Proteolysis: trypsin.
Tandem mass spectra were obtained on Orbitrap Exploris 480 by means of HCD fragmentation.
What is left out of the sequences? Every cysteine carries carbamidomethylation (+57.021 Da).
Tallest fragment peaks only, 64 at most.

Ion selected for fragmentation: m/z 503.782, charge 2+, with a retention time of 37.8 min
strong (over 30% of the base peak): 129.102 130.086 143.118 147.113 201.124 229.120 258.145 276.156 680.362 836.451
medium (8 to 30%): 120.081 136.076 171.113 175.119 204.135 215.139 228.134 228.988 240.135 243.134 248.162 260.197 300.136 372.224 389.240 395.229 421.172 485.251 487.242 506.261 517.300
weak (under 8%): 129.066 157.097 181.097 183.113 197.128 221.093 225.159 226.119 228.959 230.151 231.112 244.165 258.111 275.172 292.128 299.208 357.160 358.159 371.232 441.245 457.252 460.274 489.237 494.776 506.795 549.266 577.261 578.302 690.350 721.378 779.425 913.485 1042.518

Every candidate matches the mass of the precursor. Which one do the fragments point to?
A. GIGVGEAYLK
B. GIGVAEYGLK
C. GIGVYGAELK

C. Ion types: b and y; matched: 7 for A, 8 for B and 10 for C.

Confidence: 0.99
Assigned peaks: y1 147.11, y2 260.20, y3 389.24, y4 460.27, y5 517.30, y6 680.36, y7 779.43, y8 836.45, b2 171.11, b3 228.13, y1-H2O 129.10, y1-NH3 130.09, y3-H2O 371.23, a2 143.12, prec-H2O^2 494.78, internal-GA 129.07, internal-GV 157.10, internal-EL-CO 215.14, internal-YG 221.09, internal-EL 243.13, internal-GAE 258.11, internal-YGA 292.13, internal-YGAE 421.17, imm(Y) 136.08